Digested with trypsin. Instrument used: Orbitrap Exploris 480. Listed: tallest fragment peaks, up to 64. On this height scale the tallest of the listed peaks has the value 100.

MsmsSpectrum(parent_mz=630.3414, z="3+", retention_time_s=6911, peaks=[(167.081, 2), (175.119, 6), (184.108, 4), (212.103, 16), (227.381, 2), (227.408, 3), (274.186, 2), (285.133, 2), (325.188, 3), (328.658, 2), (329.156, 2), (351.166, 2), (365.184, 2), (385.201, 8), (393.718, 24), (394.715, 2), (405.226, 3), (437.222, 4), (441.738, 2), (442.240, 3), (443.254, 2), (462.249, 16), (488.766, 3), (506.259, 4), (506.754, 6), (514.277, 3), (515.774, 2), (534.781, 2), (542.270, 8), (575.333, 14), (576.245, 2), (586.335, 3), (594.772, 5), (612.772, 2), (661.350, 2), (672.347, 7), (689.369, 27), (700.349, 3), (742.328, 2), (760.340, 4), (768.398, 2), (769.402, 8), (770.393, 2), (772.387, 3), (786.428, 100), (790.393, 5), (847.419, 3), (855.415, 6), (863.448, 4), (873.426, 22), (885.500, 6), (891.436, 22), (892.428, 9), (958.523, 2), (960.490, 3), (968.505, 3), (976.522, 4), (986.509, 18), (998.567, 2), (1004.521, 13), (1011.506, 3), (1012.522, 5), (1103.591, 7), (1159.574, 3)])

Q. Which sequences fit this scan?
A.
  IGAYHFTTIVPNLGMVR 99%

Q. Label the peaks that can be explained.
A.
  175.119 y1
  184.108 int(PN-CO)
  212.103 int(PN)
  274.186 y2
  285.133 int(HF)
  325.188 int(PNL)
  385.201 y7-NH3^2
  393.718 y7^2
  405.226 y3
  437.222 b8-H2O^2
  443.254 y8^2
  462.249 y4
  514.277 a5
  542.270 b5
  575.333 y5
  672.347 y6-NH3
  689.369 y6
  769.402 y7-NH3
  772.387 b7-H2O
  786.428 y7
  790.393 b7
  873.426 b8-H2O
  885.500 y8
  891.436 b8
  976.522 a9
  986.509 b9-H2O
  998.567 y9
  1004.521 b9
  1103.591 b10

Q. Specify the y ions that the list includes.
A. y1, y2, y3, y4, y5, y6, y7, y8 and y9.

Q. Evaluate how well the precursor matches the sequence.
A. The calculated value is m/z 630.3416, and the resulting error is -0.3 ppm.

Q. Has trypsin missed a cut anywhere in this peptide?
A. No.

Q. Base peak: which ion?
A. m/z: 786.428 | Ion: y7 | Description: the last 7 residues (PNLGMVR), charge 1+